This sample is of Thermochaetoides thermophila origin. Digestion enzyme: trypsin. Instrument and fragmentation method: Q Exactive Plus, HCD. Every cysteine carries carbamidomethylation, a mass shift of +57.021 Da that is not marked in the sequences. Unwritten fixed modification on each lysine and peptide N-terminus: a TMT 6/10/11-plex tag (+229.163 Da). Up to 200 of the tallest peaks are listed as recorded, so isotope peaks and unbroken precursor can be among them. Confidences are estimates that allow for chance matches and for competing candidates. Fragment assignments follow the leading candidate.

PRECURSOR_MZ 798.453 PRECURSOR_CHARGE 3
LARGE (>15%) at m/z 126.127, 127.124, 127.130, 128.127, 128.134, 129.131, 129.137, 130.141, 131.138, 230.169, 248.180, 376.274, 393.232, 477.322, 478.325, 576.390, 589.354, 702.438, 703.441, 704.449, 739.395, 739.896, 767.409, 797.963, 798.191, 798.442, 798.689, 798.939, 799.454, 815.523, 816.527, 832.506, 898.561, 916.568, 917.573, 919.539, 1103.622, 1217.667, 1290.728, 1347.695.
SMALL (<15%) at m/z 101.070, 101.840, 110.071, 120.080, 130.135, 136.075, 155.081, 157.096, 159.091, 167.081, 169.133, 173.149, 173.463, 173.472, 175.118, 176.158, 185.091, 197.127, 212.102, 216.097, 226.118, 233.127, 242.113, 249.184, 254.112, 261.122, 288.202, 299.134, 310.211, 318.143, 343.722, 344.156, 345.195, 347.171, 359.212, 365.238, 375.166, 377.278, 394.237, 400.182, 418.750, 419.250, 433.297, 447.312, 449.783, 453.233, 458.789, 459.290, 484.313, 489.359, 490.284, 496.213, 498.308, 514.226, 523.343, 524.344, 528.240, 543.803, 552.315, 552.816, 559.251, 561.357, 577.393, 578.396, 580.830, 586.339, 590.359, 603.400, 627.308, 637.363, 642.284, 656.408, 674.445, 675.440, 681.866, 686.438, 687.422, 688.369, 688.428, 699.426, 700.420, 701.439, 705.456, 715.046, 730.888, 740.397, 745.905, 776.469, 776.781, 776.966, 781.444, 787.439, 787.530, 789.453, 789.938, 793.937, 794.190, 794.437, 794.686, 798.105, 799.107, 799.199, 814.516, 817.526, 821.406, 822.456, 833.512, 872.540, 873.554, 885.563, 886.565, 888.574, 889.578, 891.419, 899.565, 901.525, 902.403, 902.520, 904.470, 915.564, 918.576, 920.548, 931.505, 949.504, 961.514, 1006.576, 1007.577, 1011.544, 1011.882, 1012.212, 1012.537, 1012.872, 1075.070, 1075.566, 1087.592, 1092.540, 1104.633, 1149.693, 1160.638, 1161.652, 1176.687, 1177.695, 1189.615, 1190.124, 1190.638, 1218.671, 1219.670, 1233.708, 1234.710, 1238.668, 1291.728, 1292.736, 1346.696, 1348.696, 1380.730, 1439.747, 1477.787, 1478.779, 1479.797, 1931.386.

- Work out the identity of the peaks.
  101.070 [imm(Q)] | 126.127 [reporter] | 127.124 [reporter] | 127.130 [reporter] | 128.127 [reporter] | 128.134 [reporter] | 129.131 [reporter] | 129.137 [reporter] | 130.135 [reporter] | 130.141 [reporter] | 131.138 [reporter] | 136.075 [imm(Y)] | 155.081 [internal-GP] | 157.096 [internal-PS-CO] | 167.081 [internal-PS-H2O] | 169.133 [internal-PV-CO] | 185.091 [internal-PS] | 197.127 [internal-PV] | 212.102 [internal-GGP] | 216.097 [internal-SQ] | 230.169 [intact tag] | 233.127 [internal-PY-CO] | 242.113 [internal-GPS] | 261.122 [internal-PY] | 299.134 [internal-GGPS] | 310.211 [internal-PVL] | 318.143 [internal-PYG] | 343.722 [y(4)-H2O++] | 344.156 [internal-SQQ] | 365.238 [a(1)] | 375.166 [internal-PYGG] | 376.274 [y(1)] | 377.278 [y(1) isotope] | 393.232 [b(1)] | 394.237 [b(1) isotope] | 400.182 [internal-PSSQ] | 477.322 [y(2)] | 478.325 [y(2) isotope] | 490.284 [b(2)] | 524.344 [internal-PVLLT] | 528.240 [internal-PSSQQ] | 543.803 [y(8)-NH3++] | 552.315 [y(8)++] | 552.816 [y(8)++ isotope] | 559.251 [internal-PYGGPS] | 561.357 [a(3)] | 576.390 [y(3)] | 577.393 [y(3) isotope] | 578.396 [y(3) 2nd isotope] | 580.830 [y(9)++] | 589.354 [b(3)] | 590.359 [b(3) isotope] | 627.308 [internal-PSSQQV] | 674.445 [a(4)] | 681.866 [y(11)-H2O++] | 686.438 [y(4)-H2O] | 687.422 [y(4)-NH3] | 688.428 [y(4)-NH3 isotope] | 702.438 [b(4)] | 703.441 [b(4) isotope] | 704.449 [y(4)] | 705.456 [y(4) isotope] | 730.888 [y(12)-NH3++] | 739.395 [y(12)++] | 739.896 [y(12)++ isotope] | 740.397 [y(12)++ 2nd isotope] | 787.530 [a(5)] | 815.523 [b(5)] | 816.527 [b(5) isotope] | 817.526 [b(5) 2nd isotope] | 832.506 [y(5)] | 833.512 [y(5) isotope] | 888.574 [a(6)] | 889.578 [a(6) isotope] | 898.561 [b(6)-H2O] | 899.565 [b(6)-H2O isotope] | 901.525 [y(6)-H2O] | 902.520 [y(6)-NH3] | 916.568 [b(6)] | 917.573 [b(6) isotope] | 918.576 [b(6) 2nd isotope] | 919.539 [y(6)] | 920.548 [y(6) isotope] | 1006.576 [y(7)] | 1007.577 [y(7) isotope] | 1103.622 [y(8)] | 1104.633 [y(8) isotope] | 1160.638 [y(9)] | 1176.687 [b(8)] | 1177.695 [b(8) isotope] | 1217.667 [y(10)] | 1218.671 [y(10) isotope] | 1219.670 [y(10) 2nd isotope] | 1233.708 [b(9)] | 1234.710 [b(9) isotope] | 1290.728 [b(10)] | 1291.728 [b(10) isotope] | 1292.736 [b(10) 2nd isotope] | 1380.730 [y(11)] | 1477.787 [y(12)] | 1478.779 [y(12) isotope]

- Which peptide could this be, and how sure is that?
  YPVLLTPYGGPSSQQVTK
Conf.: 99%

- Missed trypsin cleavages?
  There are none.

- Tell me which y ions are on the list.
  y1, y2, y3, y4, y5, y6, y7, y8, y9, y10, y11 and y12.

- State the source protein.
  Probable dipeptidyl-aminopeptidase B (CTHT_0021920, G0S3Y9, Chaetomium thermophilum), residues 544 to 561.